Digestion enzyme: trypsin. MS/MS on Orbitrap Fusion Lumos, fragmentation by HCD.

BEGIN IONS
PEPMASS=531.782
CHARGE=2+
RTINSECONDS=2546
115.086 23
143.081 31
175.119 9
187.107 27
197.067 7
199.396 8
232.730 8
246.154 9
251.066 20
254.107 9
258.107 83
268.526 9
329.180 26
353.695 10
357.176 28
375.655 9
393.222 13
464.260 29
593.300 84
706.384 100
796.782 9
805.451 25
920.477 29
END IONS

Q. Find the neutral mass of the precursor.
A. 1061.549 Da, which is the difference m/z − 1.00728 multiplied by 2.

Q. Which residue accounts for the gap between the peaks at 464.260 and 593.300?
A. The step is 129.040; glutamate (E) has residue mass 129.043 and matches it.

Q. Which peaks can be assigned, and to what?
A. 175.119 [y1 +R] | 246.154 [y2 +A] | 393.222 [y3 +F] | 464.260 [y4 +A] | 593.300 [y5 +E] | 706.384 [y6 +I] | 353.695 [y6^2+] | 805.451 [y7 +V] | 920.477 [y8 +D] | 143.081 [b2 +AA] | 258.107 [b3 +D] | 357.176 [b4 +V] | 115.086 [a2] | 329.180 [a4]

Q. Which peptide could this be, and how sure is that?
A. AADVIEAFAR
How sure: confident, 99%